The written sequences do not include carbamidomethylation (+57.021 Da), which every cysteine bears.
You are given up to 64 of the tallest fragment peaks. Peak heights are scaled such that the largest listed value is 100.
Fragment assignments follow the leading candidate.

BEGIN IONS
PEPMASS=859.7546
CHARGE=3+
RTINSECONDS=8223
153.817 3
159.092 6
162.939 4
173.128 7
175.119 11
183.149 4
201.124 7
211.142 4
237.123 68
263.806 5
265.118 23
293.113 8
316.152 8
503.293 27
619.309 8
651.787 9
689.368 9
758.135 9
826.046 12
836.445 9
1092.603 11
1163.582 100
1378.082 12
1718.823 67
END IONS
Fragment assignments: y1 +R (175.119) | y5 (503.293) | y6 +W (689.368) | y7 +F (836.445) | y10 +PET (1163.582) | b2 +TY (265.118) | a2 (237.123) | int LS-CO (173.128) | int LS (201.124) | int YE (293.113) | int SDL (316.152) | Imm-W (159.092)
Match: TYSDLYELSVKDPETFWGSIAR 90%
Molecular formula: C118H173N27O38; Monoisotopic mass: 2576.2435 Da; Mass error: -0.6 ppm; Cleavages seen: 6 of 21; Observed mass: 2576.242 Da; Order not shown by the fragments: T1-Y2, S3-D12, P13-T15, G18-A21

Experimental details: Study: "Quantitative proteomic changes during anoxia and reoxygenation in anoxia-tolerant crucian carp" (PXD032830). Tissue lysis, acetone precipitation, reduction and alkylation, trypsin digestion, ZipTip C18 cleanup; nano-LC on a 50 cm PepMap C18 column with a Q Exactive, data-dependent top-10 HCD, label-free quantification. Sample conditions: organism: Carassius carassius. Enzyme: trypsin. Instrument of acquisition: Q Exactive.